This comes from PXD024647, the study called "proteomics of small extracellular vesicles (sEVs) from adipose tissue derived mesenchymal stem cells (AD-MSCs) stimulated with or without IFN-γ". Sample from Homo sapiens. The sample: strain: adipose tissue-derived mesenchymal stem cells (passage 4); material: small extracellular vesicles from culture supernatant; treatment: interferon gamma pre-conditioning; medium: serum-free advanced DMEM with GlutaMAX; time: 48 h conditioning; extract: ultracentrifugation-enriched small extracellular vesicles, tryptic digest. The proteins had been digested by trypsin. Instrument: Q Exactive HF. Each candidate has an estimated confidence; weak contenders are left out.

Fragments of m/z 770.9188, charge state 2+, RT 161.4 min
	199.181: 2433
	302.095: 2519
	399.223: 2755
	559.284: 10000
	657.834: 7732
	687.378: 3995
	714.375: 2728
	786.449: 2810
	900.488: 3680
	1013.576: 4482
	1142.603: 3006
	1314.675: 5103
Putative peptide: IID(+57.02)ELNVKPEGTR 90%
Elemental formula: C66H113N19O23 | Monoisotopic mass: 1539.8257 Da | Error: -1.7 ppm | Share of listed intensity explained: 95% | Bond coverage: 8 of 12 | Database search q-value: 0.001
Assigned peaks: 559.284 is y5; 687.378 is y6; 786.449 is y7; 900.488 is y8; 1013.576 is y9; 1142.603 is y10; 1314.675 is y11; 657.834 is y11++; 714.375 is y12++; 399.223 is b3; 199.181 is a2